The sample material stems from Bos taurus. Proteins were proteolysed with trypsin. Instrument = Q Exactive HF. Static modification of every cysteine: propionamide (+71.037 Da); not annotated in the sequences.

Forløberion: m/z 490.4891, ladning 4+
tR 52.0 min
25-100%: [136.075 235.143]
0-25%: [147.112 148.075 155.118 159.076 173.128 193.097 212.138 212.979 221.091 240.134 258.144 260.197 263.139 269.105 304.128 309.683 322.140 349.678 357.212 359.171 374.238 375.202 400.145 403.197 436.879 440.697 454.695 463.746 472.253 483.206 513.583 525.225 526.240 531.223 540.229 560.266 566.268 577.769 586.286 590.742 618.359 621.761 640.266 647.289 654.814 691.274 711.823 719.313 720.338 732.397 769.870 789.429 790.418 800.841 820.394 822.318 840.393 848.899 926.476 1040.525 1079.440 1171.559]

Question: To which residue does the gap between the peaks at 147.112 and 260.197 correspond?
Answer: Between the peaks lies a gap of 113.085, matching leucine or isoleucine (L/I), for which the residue mass is 113.084.

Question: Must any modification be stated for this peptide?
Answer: None to report.

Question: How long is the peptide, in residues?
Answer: Length: 17 residues.

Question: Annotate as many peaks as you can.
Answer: imm. Y 136.075, a2 235.143, y5 618.359, y11^2 654.814, y12^2 720.338, int. NPF 359.171, y7 789.429, int. GTV-H2O 240.134, y1 147.112, y15^2 848.899, int. MH 269.105, y15^3 566.268, y10^2 586.286, y2 260.197, y13^2 769.870, int. YG 221.091, y3 374.238, y10 1171.559, int. YGT-H2O 304.128, y9 1040.525, int. GTV 258.144, y6 732.397, int. YGT 322.140, y12-NH3^2 711.823, y3-NH3 357.212, int. GT 159.076, int. FNL 375.202, b2 263.139, y13^3 513.583, y8 926.476, b4-H2O 403.197, y15-NH3^2 840.393, y14^2 820.394, y8^2 463.746, y11^3 436.879, int. MHM 400.145, int. YG-CO 193.097, int. PFNL 472.253, y10-NH3^2 577.769, y5^2 309.683

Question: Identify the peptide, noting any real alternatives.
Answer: VYGTVMHMNHGNPFNLK
ID confidence: 0.99
Other possibilities: none found

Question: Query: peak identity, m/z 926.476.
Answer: mz=926.476; ion=y8; description=the last 8 residues (HGNPFNLK), charge 1+

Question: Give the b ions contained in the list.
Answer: b2.

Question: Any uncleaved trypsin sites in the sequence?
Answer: None.